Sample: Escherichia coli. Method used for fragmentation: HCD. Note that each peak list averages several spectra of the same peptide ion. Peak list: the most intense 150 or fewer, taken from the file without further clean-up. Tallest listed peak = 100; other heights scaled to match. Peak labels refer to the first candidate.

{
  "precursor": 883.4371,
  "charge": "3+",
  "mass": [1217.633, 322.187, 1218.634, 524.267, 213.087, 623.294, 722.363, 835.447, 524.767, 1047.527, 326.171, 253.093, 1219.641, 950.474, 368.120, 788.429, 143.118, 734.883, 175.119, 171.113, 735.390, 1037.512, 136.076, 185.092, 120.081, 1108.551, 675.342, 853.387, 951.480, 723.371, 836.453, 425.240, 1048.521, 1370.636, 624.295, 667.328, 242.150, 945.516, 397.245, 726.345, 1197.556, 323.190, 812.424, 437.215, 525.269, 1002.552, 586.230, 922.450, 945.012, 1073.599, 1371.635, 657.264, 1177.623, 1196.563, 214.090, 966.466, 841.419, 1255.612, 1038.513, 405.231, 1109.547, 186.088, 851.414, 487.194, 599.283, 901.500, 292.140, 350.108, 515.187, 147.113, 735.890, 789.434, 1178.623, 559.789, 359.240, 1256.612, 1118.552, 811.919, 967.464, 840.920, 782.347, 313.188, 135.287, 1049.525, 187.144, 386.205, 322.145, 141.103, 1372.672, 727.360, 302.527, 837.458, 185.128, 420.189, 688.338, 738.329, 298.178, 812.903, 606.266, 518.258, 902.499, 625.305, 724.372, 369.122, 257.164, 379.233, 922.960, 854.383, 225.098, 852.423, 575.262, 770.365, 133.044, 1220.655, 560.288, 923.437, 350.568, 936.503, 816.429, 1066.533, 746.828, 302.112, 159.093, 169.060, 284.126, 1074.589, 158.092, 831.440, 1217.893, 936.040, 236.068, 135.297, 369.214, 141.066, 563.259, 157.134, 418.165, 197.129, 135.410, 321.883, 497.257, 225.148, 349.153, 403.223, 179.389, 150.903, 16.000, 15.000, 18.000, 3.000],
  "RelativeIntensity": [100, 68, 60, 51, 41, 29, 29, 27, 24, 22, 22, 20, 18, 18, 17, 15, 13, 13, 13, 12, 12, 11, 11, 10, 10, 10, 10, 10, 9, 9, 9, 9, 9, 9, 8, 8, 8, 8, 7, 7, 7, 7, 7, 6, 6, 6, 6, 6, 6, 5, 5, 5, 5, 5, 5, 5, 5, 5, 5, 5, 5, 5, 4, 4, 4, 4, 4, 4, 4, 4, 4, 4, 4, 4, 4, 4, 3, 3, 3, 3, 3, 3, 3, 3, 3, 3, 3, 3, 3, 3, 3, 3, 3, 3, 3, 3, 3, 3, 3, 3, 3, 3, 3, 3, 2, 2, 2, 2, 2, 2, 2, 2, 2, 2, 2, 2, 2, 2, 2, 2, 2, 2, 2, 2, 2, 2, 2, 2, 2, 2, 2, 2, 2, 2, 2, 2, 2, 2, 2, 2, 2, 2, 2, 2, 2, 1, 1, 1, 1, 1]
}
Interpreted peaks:
175.119 → y1 +R
322.187 → y2 +F
437.215 → y3 +D
623.294 → y4 +W
722.363 → y5 +V
835.447 → y6 +I
950.474 → y7 +D
1047.527 → y8 +P
524.267 → y8²⁺
559.789 → y9²⁺ +A
1217.633 → y10 +V
158.092 → y1-NH3
420.189 → y3-NH3
606.266 → y4-NH3
840.920 → b17-H2O²⁺
143.118 → int(VA-CO)
157.134 → int(LA-CO)
171.113 → int(VA)
185.092 → int(PD-CO)
185.128 → int(LA)
213.087 → int(PD)
284.126 → int(APD)
302.112 → int(WD)
326.171 → int(PDI)
349.153 → int(SGGF)
425.240 → int(PDIV)
726.345 → int(PDIVWD)
120.081 → imm F
159.093 → imm W
214.090 → int(PD)+i
323.190 → y2+i
524.767 → y8²⁺+i
525.269 → y8²⁺+2i
560.288 → y9²⁺+i
624.295 → y4+i
625.305 → y4+2i
723.371 → y5+i
724.372 → y5+2i
727.360 → int(PDIVWD)+i
836.453 → y6+i
837.458 → y6+2i
841.419 → b17-H2O²⁺+i
951.480 → y7+i
1048.521 → y8+i
1049.525 → y8+2i
1218.634 → y10+i
1219.641 → y10+2i
1220.655 → y10+3i
Proposed peptide: M(+15.99)HIDAASGGFLAPFVAPDIVWDFR
Confidence: 85%
Matched intensity: 62%
Cleavages seen: 10 of 23
Residues the ladder does not order: M1-F14